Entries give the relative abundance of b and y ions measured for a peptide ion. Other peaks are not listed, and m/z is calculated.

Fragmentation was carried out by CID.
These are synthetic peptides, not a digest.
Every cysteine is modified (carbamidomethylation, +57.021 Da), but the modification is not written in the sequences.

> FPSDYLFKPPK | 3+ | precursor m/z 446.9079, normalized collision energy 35
596.32 | 100% <y10++>
548.28 | 32% <b9++>
547.80 | 28% <y9++>
616.38 | 8% <y5>
341.22 | 7% <y3>
245.13 | 5% <b2>
610.25 | 5% <b5>
469.31 | 3% <y4>
308.69 | 2% <y5++>
504.28 | 2% <y8++>
723.33 | 2% <b6>
729.47 | 1% <y6>

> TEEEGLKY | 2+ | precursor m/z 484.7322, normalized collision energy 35
738.37 | 100% <y6>
231.10 | 45% <b2>
659.29 | 37% <b6>
310.18 | 36% <y2>
787.38 | 35% <b7>
182.08 | 30% <y1>
609.32 | 21% <y5>
360.14 | 11% <b3>
394.20 | 7% <b7++>
867.41 | 4% <y7>
423.26 | 3% <y3>
240.64 | 2% <y4++>
369.69 | 2% <y6++>
434.21 | 2% <y7++>
546.20 | 2% <b5>

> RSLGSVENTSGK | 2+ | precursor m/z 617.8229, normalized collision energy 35
729.39 | 100% <b7>
600.35 | 96% <b6>
1031.51 | 52% <b10>
843.43 | 50% <b8>
1088.53 | 48% <b11>
506.26 | 44% <y5>
944.48 | 40% <b9>
291.17 | 35% <y3>
392.21 | 22% <y4>
204.13 | 19% <y2>
472.74 | 16% <b9++>
1078.54 | 15% <y11>
501.28 | 14% <b5>
635.30 | 14% <y6>
878.42 | 8% <y9>
357.22 | 7% <b3>
414.25 | 7% <b4>
734.37 | 7% <y7>
991.51 | 7% <y10>
244.14 | 4% <b2>
821.40 | 4% <y8>
422.22 | 1% <b8++>
496.26 | 1% <y10++>

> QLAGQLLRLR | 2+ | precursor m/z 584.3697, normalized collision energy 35
993.62 | 100% <b9>
463.80 | 47% <y8++>
520.34 | 41% <y9++>
926.59 | 40% <y8>
497.31 | 36% <b9++>
880.54 | 36% <b8>
288.20 | 34% <y2>
175.12 | 31% <y1>
855.55 | 27% <y7>
428.28 | 24% <y7++>
557.39 | 21% <y4>
1039.67 | 19% <y9>
242.15 | 17% <b2>
670.47 | 17% <y5>
370.21 | 16% <b4>
313.19 | 14% <b3>
444.30 | 14% <y3>
399.77 | 11% <y6++>
498.27 | 9% <b5>
724.44 | 7% <b7>
798.53 | 7% <y6>
611.35 | 6% <b6>
335.74 | 3% <y5++>
440.77 | 3% <b8++>

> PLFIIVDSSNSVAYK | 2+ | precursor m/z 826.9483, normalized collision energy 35
1069.52 | 100% <y10>
970.45 | 77% <y9>
1182.60 | 64% <y11>
584.38 | 44% <b5>
471.30 | 39% <b4>
683.45 | 39% <b6>
855.42 | 33% <y8>
798.48 | 28% <b7>
358.21 | 26% <b3>
768.39 | 20% <y7>
1295.68 | 18% <y12>
381.21 | 16% <y3>
1442.75 | 15% <y13>
681.36 | 14% <y6>
885.51 | 10% <b8>
1343.72 | 10% <b13>
1506.78 | 9% <b14>
310.18 | 7% <y2>
972.54 | 7% <b9>
1272.68 | 7% <b12>
567.31 | 6% <y5>
778.42 | 6% <y14++>
1173.61 | 6% <b11>
480.28 | 5% <y4>
721.88 | 4% <y13++>
1086.58 | 3% <b10>
648.35 | 2% <y12++>

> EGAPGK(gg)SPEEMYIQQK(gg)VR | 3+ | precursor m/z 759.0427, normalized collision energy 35
772.44 | 100% <y5>
811.40 | 77% <y12++>
644.38 | 73% <y4>
1073.54 | 70% <y17++>
1009.51 | 67% <y15++>
741.35 | 60% <b7>
885.53 | 47% <y6>
516.33 | 40% <y3>
1051.00 | 30% <b17++>
484.23 | 23% <b9++>
443.27 | 20% <y6++>
654.32 | 20% <b6>
1001.47 | 20% <b16++>
524.80 | 17% <y7++>
695.80 | 17% <b12++>
767.89 | 17% <y11++>
1048.59 | 17% <y7>
274.19 | 13% <y2>
386.72 | 13% <y5++>
590.32 | 13% <y8++>
719.36 | 13% <y10++>
816.37 | 13% <b14++>
932.47 | 13% <y13++>
960.98 | 13% <y14++>
258.11 | 7% <b3>
371.18 | 7% <b7++>
614.27 | 7% <b11++>
654.84 | 7% <y9++>
880.40 | 7% <b15++>
355.16 | 3% <b4>
967.45 | 3% <b9>
1227.53 | 3% <b11>
1390.59 | 3% <b12>

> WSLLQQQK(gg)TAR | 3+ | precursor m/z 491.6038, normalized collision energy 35
600.35 | 100% <y9++>
543.80 | 92% <y8++>
643.86 | 54% <y10++>
423.23 | 31% <y6++>
347.20 | 30% <y3>
295.17 | 18% <y4++>
589.34 | 17% <y4>
274.12 | 14% <b2>
359.20 | 12% <y5++>
246.16 | 10% <y2>
717.40 | 8% <y5>
500.29 | 6% <b4>
628.35 | 6% <b5>
387.20 | 5% <b3>
845.46 | 5% <y6>
175.12 | 3% <y1>
563.80 | 3% <b8++>
649.85 | 2% <b10++>
756.40 | 2% <b6>
884.46 | 2% <b7>
973.52 | 1% <y7>

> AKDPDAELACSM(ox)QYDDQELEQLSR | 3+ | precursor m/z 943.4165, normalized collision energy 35
632.34 | 100% <y5>
911.45 | 94% <b9>
745.42 | 91% <y6>
1232.58 | 86% <y10>
840.41 | 83% <b8>
994.92 | 72% <y16++>
503.29 | 66% <y4>
874.46 | 66% <y7>
1071.48 | 55% <b10>
1042.41 | 54% <b18++>
1284.05 | 54% <b22++>
1117.55 | 52% <y9>
856.35 | 51% <b15++>
1051.46 | 46% <y17++>
879.39 | 45% <y14++>
1098.96 | 45% <b19++>
1163.48 | 44% <b20++>
1257.54 | 43% <y21++>
727.33 | 42% <b7>
1002.52 | 41% <y8>
1395.64 | 37% <y11>
1227.51 | 36% <b21++>
913.86 | 35% <b16++>
375.24 | 29% <y3>
959.40 | 26% <y15++>
798.84 | 25% <b14++>
977.89 | 23% <b17++>
1305.54 | 22% <b12>
1327.57 | 22% <b23++>
598.28 | 21% <b6>
1115.98 | 18% <y18++>
1151.50 | 18% <y19++>
1315.06 | 18% <y22++>
835.87 | 17% <y13++>
762.35 | 15% <y12++>
717.31 | 14% <b13++>
1523.70 | 12% <y12>
527.25 | 11% <b5>
1158.51 | 11% <b11>
1433.60 | 11% <b13>
315.17 | 8% <b3>
698.32 | 8% <y11++>
653.28 | 6% <b12++>
1379.10 | 4% <y23++>
1670.73 | 4% <y13>
1711.69 | 4% <b15>
579.76 | 3% <b11++>
616.79 | 3% <y10++>
1596.67 | 3% <b14>
456.23 | 2% <b9++>
501.76 | 2% <y8++>
536.24 | 2% <b10++>
1757.76 | 2% <y14>
1826.72 | 2% <b16>
412.22 | 1% <b4>
559.28 | 1% <y9++>
1209.02 | 1% <y20++>

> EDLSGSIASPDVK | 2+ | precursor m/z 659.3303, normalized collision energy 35
616.33 | 100% <y6>
545.29 | 95% <y5>
458.26 | 72% <y4>
873.47 | 40% <y9>
960.50 | 40% <y10>
729.41 | 39% <y7>
773.37 | 23% <b8>
860.40 | 20% <b9>
816.45 | 19% <y8>
702.33 | 18% <b7>
1073.58 | 13% <y11>
246.18 | 11% <y2>
1072.48 | 9% <b11>
537.30 | 8% <y11++>
589.25 | 7% <b6>
1171.55 | 7% <b12>
408.73 | 6% <y8++>
445.19 | 6% <b4>
245.08 | 5% <b2>
358.16 | 5% <b3>
502.21 | 3% <b5>
361.21 | 2% <y3>
480.75 | 2% <y10++>

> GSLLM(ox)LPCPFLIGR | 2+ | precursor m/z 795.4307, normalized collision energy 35
959.51 | 100% <y8>
631.35 | 24% <b6>
1072.60 | 23% <y9>
1358.72 | 19% <b12>
1219.63 | 14% <y10>
702.43 | 11% <y6>
666.86 | 8% <y11++>
888.43 | 8% <b8>
1245.64 | 8% <b11>
518.26 | 6% <b5>
345.22 | 5% <y3>
458.31 | 5% <y4>
232.14 | 4% <y2>
723.40 | 4% <y12++>
1132.55 | 4% <b10>
728.40 | 3% <b7>
862.46 | 3% <y7>
536.80 | 2% <y9++>
610.32 | 2% <y10++>
371.23 | 1% <b4>
1415.74 | 1% <b13>

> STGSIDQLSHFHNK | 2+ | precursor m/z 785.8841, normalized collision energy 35
769.37 | 100% <y6>
712.83 | 81% <b13++>
691.84 | 70% <y12++>
1125.54 | 57% <y9>
682.34 | 51% <y5>
1010.52 | 49% <y8>
1173.55 | 43% <b11>
1310.61 | 38% <b12>
545.28 | 35% <y4>
1026.49 | 27% <b10>
882.46 | 24% <y7>
655.81 | 22% <b12++>
742.37 | 22% <y13++>
261.16 | 16% <y2>
398.21 | 16% <y3>
561.25 | 16% <b6>
663.33 | 16% <y11++>
619.82 | 14% <y10++>
563.28 | 8% <y9++>
689.31 | 8% <b7>
802.39 | 8% <b8>
889.43 | 8% <b9>
1238.63 | 8% <y10>
1424.66 | 8% <b13>
333.14 | 5% <b4>
441.73 | 5% <y7++>
446.22 | 5% <b5>
513.75 | 5% <b10++>
587.28 | 5% <b11++>
1382.68 | 5% <y12>

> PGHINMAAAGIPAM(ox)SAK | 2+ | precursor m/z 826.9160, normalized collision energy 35
620.31 | 100% <y6>
1033.52 | 94% <b11>
790.41 | 51% <y8>
749.88 | 47% <y15++>
863.42 | 39% <b9>
1003.52 | 35% <y11>
792.38 | 33% <b8>
932.49 | 33% <y10>
1248.61 | 31% <y13>
861.45 | 29% <y9>
721.35 | 24% <b7>
650.31 | 22% <b6>
920.44 | 18% <b10>
718.34 | 16% <b15++>
733.39 | 16% <y7>
1134.56 | 16% <y12>
405.22 | 14% <b4>
502.27 | 10% <y11++>
519.27 | 8% <b5>
567.79 | 8% <y12++>
681.35 | 8% <y14++>
1361.69 | 8% <y14>
292.14 | 6% <b3>
778.39 | 6% <y16++>
432.21 | 4% <b9++>
452.22 | 4% <y4>
460.72 | 4% <b10++>
565.79 | 4% <b12++>
753.86 | 4% <b16++>
1201.61 | 4% <b13>
1506.72 | 4% <b16>
305.18 | 2% <y3>
523.25 | 2% <y5>
624.81 | 2% <y13++>

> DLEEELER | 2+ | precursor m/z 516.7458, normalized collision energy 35
804.37 | 100% <y6>
675.33 | 69% <y5>
229.12 | 33% <b2>
546.29 | 25% <y4>
358.16 | 21% <b3>
417.25 | 21% <y3>
459.23 | 21% <y7++>
304.16 | 19% <y2>
402.69 | 14% <y6++>
487.20 | 14% <b4>
729.33 | 13% <b6>
175.12 | 11% <y1>
616.25 | 11% <b5>
858.37 | 11% <b7>
273.65 | 1% <y4++>
338.17 | 1% <y5++>

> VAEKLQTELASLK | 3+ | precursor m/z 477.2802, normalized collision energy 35
630.36 | 100% <y11++>
665.88 | 36% <y12++>
171.11 | 7% <b2>
531.35 | 6% <y5>
565.84 | 5% <y10++>
418.27 | 3% <y4>
761.44 | 3% <y7>
450.25 | 2% <b8++>
660.39 | 2% <y6>
347.23 | 1% <y3>
381.22 | 1% <y7++>
669.39 | 1% <b6>